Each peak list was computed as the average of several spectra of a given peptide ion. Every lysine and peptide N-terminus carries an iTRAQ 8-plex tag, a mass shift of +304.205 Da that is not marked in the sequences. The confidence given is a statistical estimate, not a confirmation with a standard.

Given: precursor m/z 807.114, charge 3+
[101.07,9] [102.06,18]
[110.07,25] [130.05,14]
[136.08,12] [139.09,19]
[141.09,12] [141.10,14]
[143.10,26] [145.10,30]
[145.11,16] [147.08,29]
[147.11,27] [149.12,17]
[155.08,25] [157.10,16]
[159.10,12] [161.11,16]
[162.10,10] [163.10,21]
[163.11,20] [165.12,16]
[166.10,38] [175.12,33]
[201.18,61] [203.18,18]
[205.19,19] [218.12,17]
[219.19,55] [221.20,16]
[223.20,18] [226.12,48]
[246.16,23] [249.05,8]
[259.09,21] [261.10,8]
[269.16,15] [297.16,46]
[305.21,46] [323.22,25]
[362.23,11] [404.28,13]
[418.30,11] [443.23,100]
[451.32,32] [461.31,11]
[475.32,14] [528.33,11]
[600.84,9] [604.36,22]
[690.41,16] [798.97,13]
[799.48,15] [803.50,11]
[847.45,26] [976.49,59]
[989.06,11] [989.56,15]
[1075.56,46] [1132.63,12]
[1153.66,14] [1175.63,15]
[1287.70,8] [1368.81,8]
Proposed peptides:
1) GLEAGDEVVIGEAKPGAAQ, 0.98
Mods: only the fixed ones | Elemental formula: C91[13C]14H175N27[15N]2O35 | Monoisotopic mass: 2418.3216 Da | Taxon: Escherichia coli
Labelled peaks:
mz,ion
147.08,y1
218.12,y2
443.23,y5
1132.63,y9
362.23,b1
475.32,b2
604.36,b3
847.45,b6
976.49,b7
1075.56,b8
1287.70,b10
989.06,b14²⁺
130.05,y1-NH3
226.12,internal PGA
297.16,internal PGAA
690.41,internal GEAK
101.07,imm. Q
102.06,imm. E
305.21,intact tag
989.56,b14²⁺ M+1

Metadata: This sample is of Escherichia coli origin. Fragmentation method: HCD.